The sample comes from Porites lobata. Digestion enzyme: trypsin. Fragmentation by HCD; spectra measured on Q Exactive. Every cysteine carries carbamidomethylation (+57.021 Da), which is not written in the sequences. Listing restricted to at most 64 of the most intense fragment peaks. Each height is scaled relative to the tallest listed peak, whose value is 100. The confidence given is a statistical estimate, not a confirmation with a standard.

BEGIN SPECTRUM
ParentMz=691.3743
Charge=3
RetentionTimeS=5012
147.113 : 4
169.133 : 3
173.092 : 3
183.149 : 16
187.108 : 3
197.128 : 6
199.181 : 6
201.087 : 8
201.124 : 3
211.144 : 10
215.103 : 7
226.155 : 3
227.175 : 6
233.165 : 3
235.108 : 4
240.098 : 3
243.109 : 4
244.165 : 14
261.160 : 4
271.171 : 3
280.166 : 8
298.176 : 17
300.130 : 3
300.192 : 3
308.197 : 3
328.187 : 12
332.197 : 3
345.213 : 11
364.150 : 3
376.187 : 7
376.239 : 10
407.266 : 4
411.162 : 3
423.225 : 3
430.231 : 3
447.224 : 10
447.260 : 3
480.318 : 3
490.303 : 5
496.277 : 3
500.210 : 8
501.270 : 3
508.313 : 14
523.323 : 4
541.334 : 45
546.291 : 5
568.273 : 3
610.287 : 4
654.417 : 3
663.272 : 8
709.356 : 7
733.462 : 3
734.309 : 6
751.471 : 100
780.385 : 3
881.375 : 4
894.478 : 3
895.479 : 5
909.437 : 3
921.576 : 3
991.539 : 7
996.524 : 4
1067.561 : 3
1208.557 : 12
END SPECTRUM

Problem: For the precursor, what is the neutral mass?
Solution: 2071.101 Da, which is the difference m/z − 1.00728 multiplied by 3.

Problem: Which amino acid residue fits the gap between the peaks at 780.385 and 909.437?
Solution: The spacing comes out at 129.052. That corresponds to glutamate (E), residue mass 129.043.

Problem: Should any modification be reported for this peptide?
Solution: No modification to report.

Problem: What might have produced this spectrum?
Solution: VDLFAYAEQNGIPLPVTPK
Confidence in the match: 0.99

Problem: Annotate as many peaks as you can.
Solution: 147.113 y1 | 244.165 y2 | 345.213 y3 | 541.334 y5 | 271.171 y5²⁺ | 654.417 y6 | 751.471 y7 | 376.239 y7²⁺ | 921.576 y9 | 215.103 b2 | 328.187 b3 | 546.291 b5 | 709.356 b6 | 780.385 b7 | 909.437 b8 | 1208.557 b11 | 226.155 y2-H2O | 523.323 y5-H2O | 733.462 y7-H2O | 187.108 a2 | 300.192 a3 | 169.133 internal PV-CO | 173.092 internal AE-CO | 183.149 internal IP-CO | 197.128 internal PV | 201.087 internal AE | 201.124 internal VT | 211.144 internal IP | 233.165 internal LF-CO | 235.108 internal AY | 243.109 internal QN | 261.160 internal LF | 280.166 internal PVT-H2O | 298.176 internal PVT | 300.130 internal QNG | 308.197 internal PLP | 332.197 internal LFA | 364.150 internal YAE | 376.187 internal DLF | 407.266 internal PLPV | 447.224 internal DLFA | 508.313 internal PLPVT

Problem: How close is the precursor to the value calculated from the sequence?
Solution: Expected m/z 691.3736; deviation +1.0 ppm.

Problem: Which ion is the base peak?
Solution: m/z 751.471 is identified as y7, representing the last 7 residues (PLPVTPK), charge 1+.

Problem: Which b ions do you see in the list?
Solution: b2, b3, b5, b6, b7, b8 and b11.

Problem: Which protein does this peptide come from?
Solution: argininosuccinate synthase (PLOB_00000660, A0ABN8N4B7), residues 159 to 177.